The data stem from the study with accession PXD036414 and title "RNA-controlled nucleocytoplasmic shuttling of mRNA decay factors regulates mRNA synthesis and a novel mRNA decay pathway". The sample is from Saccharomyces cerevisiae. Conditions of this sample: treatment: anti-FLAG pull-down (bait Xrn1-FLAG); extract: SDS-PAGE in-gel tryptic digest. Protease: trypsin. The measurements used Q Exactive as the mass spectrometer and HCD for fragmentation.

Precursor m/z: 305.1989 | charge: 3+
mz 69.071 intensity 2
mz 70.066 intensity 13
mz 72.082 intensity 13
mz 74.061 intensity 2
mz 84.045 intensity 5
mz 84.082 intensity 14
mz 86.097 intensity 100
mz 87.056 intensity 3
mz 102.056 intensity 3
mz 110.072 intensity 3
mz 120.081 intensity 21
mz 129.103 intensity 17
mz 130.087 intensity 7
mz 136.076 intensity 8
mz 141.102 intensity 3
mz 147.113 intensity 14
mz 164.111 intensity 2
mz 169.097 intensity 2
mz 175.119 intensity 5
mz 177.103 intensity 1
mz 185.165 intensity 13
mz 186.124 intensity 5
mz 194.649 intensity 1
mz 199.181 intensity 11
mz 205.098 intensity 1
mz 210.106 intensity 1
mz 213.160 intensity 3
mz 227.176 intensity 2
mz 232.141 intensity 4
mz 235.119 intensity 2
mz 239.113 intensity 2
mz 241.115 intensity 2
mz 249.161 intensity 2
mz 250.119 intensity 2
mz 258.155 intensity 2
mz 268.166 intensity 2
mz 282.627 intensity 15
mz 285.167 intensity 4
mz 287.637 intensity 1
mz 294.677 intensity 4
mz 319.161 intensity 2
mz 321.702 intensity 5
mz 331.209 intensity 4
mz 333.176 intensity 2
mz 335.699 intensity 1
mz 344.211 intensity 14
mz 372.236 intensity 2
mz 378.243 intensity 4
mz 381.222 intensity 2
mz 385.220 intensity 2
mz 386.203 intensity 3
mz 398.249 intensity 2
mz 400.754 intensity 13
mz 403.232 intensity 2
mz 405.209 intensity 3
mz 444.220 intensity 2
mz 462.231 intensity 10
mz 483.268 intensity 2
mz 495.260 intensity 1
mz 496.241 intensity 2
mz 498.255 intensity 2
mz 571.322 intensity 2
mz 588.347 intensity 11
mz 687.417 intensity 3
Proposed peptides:
- LLVK(cam)QQK - very likely, 90%
Modifications: carbamidomethylation on K4
Chemical formula: C41H76N12O11
Theoretical neutral mass: 912.5757 Da
Explained intensity: 62%
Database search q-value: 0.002
Residues the ladder does not order: none
Peak labels:
- 72.082: immonium V
- 74.061: y1 2+
- 84.045: immonium Q-NH3
- 84.082: immonium K-NH3
- 86.097: immonium L/I
- 129.103: y1-H2O
- 130.087: y1-NH3
- 147.113: y1
- 185.165: int(LV-CO)
- 199.181: a2
- 213.160: int(LV)
- 227.176: b2
- 294.677: y4 2+
- 335.699: y5-NH3 2+
- 344.211: y5 2+
- 385.220: y3-H2O
- 386.203: y3-NH3
- 400.754: y6 2+
- 403.232: y3
- 571.322: y4-NH3
- 588.347: y4
- 687.417: y5